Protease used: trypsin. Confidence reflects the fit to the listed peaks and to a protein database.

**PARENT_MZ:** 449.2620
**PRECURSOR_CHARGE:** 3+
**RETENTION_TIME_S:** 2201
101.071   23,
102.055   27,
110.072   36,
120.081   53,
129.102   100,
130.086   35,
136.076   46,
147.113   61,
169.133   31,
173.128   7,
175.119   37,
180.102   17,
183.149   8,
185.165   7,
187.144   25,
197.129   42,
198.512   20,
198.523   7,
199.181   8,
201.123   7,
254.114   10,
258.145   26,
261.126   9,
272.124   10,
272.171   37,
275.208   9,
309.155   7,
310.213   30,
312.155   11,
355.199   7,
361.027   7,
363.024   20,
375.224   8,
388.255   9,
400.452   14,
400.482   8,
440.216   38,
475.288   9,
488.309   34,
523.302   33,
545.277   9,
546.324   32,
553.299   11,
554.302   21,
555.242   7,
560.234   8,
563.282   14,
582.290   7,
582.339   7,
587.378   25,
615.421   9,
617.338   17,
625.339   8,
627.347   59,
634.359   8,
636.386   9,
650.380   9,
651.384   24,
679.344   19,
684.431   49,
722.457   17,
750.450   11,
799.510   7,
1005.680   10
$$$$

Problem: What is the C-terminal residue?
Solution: Lysine, i.e. K.

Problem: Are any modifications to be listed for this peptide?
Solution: The answer is no.

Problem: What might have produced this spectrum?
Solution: KYPSSVPVIVEK
Reliability: very strong, 99%
Close rivals: none in contention

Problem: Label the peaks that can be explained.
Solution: [(102.055, "immonium E"), (129.102, "y1-H2O+"), (130.086, "y1-NH3+"), (136.076, "immonium Y"), (147.113, "y1+"), (254.114, "internal PSS-H2O"), (258.145, "y2-H2O+"), (272.124, "internal PSS"), (310.213, "internal PVI"), (375.224, "y3+"), (488.309, "y4+"), (545.277, "b5-H2O+"), (563.282, "b5+"), (587.378, "y5+"), (684.431, "y6+")]